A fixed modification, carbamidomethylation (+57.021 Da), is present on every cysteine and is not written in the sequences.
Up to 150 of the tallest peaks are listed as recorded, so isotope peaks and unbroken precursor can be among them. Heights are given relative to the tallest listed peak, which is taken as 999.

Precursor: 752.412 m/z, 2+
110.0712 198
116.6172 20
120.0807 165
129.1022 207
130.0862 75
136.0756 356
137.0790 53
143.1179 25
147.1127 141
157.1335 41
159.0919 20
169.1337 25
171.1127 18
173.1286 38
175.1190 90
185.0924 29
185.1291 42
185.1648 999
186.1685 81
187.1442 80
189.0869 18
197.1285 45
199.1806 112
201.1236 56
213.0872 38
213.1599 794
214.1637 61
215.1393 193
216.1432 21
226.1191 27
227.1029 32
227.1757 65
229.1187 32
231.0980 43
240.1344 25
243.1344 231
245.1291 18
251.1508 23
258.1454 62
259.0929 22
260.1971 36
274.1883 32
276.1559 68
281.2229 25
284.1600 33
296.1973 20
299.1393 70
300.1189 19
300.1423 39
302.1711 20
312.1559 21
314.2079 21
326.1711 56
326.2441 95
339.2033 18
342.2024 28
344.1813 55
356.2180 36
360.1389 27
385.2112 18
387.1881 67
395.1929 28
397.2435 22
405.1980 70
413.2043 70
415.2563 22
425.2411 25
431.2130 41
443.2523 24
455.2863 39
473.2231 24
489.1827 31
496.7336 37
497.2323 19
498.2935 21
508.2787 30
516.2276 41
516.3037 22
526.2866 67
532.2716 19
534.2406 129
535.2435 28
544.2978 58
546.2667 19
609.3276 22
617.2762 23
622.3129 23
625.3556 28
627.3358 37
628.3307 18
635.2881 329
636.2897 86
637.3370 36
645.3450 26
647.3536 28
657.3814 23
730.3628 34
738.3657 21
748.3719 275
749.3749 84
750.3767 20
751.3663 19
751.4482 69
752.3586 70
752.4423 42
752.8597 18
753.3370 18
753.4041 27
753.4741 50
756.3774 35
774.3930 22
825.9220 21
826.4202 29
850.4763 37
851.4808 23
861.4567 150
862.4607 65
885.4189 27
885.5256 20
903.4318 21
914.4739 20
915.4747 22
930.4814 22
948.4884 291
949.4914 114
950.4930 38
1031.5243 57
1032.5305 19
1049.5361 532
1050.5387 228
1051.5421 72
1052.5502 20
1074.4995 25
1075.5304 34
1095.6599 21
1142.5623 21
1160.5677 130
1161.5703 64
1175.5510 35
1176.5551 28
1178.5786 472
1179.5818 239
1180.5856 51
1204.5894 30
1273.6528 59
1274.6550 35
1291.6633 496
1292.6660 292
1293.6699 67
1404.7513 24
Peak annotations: [(147.1127, "y1 +K"), (276.1559, "y2 +E"), (405.1980, "y3 +E"), (534.2406, "y4 +E"), (635.2881, "y5 +T"), (748.3719, "y6 +L"), (861.4567, "y7 +L"), (948.4884, "y8 +S"), (1049.5361, "y9 +T"), (1178.5786, "y10 +E"), (1291.6633, "y11 +I"), (1404.7513, "y12 +I"), (213.1599, "b2 +VI"), (326.2441, "b3 +I"), (455.2863, "b4 +E"), (129.1022, "y1-H2O"), (130.0862, "y1-NH3"), (258.1454, "y2-H2O"), (387.1881, "y3-H2O"), (516.2276, "y4-H2O"), (617.2762, "y5-H2O"), (730.3628, "y6-H2O"), (930.4814, "y8-H2O"), (1031.5243, "y9-H2O"), (1160.5677, "y10-H2O"), (1273.6528, "y11-H2O"), (625.3556, "b6-H2O"), (185.1648, "a2"), (173.1286, "int(SL-CO)"), (187.1442, "int(LT-CO)"), (189.0869, "int(TS)"), (197.1285, "int(LT-H2O)"), (199.1806, "int(II-CO)"), (201.1236, "int(SL)"), (213.0872, "int(ET-H2O)"), (215.1393, "int(LT)"), (227.1757, "int(II)"), (231.0980, "int(ET)"), (243.1344, "int(IE)"), (259.0929, "int(EE)"), (284.1600, "int(TSL-H2O)"), (296.1973, "int(SLL-H2O)"), (302.1711, "int(TSL)"), (314.2079, "int(SLL)"), (326.1711, "int(IET-H2O)"), (344.1813, "int(IET)"), (356.2180, "int(IIE)"), (360.1389, "int(TEE)"), (415.2563, "int(TSLL)"), (431.2130, "int(IETS)"), (473.2231, "int(LTEE)"), (489.1827, "int(TEEE)"), (186.1685, "a2 iso1"), (214.1637, "b2 iso1"), (216.1432, "int(LT) iso1"), (535.2435, "y4 iso1"), (636.2897, "y5 iso1"), (749.3749, "y6 iso1"), (750.3767, "y6 iso2"), (862.4607, "y7 iso1"), (949.4914, "y8 iso1"), (950.4930, "y8 iso2"), (1032.5305, "y9-H2O iso1"), (1050.5387, "y9 iso1"), (1051.5421, "y9 iso2"), (1052.5502, "y9 iso3"), (1161.5703, "y10-H2O iso1"), (1179.5818, "y10 iso1"), (1180.5856, "y10 iso2"), (1274.6550, "y11-H2O iso1"), (1292.6660, "y11 iso1"), (1293.6699, "y11 iso2")]
Putative peptide: VIIETSLLTEEEK
Confidence: firm
Also possible: none in contention
Modified residues: none | Chemical formula: C66H114N14O25 | Intensity explained: 74% | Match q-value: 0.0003

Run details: The digest was prepared with trypsin. Spectra from Orbitrap Exploris 480, fragmentation method HCD.